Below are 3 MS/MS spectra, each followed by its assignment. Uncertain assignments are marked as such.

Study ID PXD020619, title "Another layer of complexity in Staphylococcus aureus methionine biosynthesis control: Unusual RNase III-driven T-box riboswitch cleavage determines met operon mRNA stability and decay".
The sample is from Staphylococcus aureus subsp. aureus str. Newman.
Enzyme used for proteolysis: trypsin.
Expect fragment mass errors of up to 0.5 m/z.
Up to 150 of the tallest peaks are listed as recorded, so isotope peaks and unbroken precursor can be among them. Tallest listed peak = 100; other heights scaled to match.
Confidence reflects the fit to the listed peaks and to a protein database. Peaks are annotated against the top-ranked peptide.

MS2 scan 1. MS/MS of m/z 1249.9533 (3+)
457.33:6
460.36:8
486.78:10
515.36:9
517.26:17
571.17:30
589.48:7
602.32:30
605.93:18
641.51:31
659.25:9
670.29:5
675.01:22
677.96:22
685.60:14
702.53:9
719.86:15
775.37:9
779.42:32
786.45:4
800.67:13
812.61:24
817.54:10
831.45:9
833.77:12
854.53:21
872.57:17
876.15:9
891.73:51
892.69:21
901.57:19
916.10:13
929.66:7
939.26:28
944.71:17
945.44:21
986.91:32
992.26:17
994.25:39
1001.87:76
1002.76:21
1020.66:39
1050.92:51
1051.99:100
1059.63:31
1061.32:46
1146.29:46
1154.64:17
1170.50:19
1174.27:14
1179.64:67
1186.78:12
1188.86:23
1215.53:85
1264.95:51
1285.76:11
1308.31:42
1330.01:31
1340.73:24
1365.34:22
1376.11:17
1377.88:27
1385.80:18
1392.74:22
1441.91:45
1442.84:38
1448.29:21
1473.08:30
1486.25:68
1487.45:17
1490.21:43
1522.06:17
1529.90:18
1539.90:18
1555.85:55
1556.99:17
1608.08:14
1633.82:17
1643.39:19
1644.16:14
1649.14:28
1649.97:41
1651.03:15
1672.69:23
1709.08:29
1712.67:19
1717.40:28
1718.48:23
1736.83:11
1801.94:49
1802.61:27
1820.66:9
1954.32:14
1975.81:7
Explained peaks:
y7 779.42
y9 1020.66
b4 460.36
b6 702.53
b7 831.45
b8 944.71
b12 1441.91
b13 1555.85
b15^2 872.57
b19^2 1050.92
b18-H2O^2 992.26
b29-H2O^2 1633.82
b12 isotope 1442.84
b13 isotope 1556.99
Proposed peptide: FAQLLEEIKQQLNSTADAVQEQDQQLSNNFGLQ
Estimated confidence: 90%
Protein match: Type VII secretion system extracellular protein A (esxA, P0C046); Protein positions: 65-97; Residues whose order the peaks leave open: F1-L4, L5-E6, K9-L12, S14-T15, A16-V19, Q20-Q24, Q25-L26, S27-Q33

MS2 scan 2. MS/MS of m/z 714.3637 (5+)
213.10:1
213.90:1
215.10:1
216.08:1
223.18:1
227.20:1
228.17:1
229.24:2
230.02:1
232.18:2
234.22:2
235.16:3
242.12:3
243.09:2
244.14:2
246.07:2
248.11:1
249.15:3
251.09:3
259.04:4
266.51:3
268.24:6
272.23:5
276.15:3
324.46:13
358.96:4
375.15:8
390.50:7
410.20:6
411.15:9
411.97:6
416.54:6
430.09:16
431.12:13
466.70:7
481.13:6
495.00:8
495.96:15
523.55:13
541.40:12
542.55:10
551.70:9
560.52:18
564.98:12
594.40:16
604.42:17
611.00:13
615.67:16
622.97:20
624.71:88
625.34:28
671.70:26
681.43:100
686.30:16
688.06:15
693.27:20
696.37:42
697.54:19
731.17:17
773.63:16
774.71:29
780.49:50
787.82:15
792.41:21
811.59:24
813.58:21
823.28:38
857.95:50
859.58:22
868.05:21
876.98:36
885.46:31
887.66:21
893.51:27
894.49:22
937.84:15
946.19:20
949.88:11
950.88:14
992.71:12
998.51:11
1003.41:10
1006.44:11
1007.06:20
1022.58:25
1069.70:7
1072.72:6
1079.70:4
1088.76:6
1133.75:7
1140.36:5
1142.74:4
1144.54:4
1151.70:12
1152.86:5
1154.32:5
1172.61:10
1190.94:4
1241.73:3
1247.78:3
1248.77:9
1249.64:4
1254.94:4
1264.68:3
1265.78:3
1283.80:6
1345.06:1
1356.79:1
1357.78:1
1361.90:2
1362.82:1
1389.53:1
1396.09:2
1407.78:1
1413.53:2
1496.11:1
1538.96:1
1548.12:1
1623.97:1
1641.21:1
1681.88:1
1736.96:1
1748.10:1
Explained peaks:
y15^2 792.41
y17^2 885.46
y18^2 950.88
y21^2 1088.76
y23^3 787.82
y25^3 857.95
y26^3 876.98
b4 411.15
b12^2 604.42
b13 1264.68
b28^2 1396.09
y2-NH3 244.14
y21-H2O^2 1079.70
b30^3 or b20^2 992.71
b13 isotope 1265.78
Proposed peptide: HTDGVEVTTGPLGQGFAMSVGLALAEDHLAGKFNK
Estimated confidence: 90%
Protein match: Transketolase (tkt, P66962); Protein positions: 106-140; Residues whose order the peaks leave open: H1-G4, V5-T9, P11-L12, G15-A17, S19-V20, G21-H28, L29-K35

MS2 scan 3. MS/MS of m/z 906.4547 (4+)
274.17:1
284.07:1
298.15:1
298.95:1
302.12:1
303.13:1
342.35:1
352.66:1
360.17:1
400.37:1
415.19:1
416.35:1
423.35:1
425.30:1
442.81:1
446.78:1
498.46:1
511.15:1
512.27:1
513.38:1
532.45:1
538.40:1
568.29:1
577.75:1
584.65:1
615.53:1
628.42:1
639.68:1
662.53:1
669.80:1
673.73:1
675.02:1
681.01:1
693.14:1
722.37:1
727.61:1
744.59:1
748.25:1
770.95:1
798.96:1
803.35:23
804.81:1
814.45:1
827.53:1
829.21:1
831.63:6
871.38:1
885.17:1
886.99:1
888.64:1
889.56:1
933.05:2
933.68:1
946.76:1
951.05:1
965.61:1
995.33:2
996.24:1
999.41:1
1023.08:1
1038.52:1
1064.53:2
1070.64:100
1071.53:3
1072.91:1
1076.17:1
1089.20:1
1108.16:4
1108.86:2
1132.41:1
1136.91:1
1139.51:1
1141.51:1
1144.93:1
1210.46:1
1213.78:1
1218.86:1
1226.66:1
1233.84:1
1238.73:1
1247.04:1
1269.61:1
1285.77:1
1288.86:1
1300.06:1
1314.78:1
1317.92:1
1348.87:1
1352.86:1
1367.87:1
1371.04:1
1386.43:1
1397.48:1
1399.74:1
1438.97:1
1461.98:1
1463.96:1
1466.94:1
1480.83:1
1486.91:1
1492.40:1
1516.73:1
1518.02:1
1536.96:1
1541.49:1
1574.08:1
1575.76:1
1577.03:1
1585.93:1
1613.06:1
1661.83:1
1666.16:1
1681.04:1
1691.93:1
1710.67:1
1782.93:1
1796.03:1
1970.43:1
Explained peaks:
y30^3 1070.64
y31^3 1108.16
Proposed peptide: DWIPEGEGQSLYIRPFVFATEGALGVGASHQYK
Estimated confidence: 60%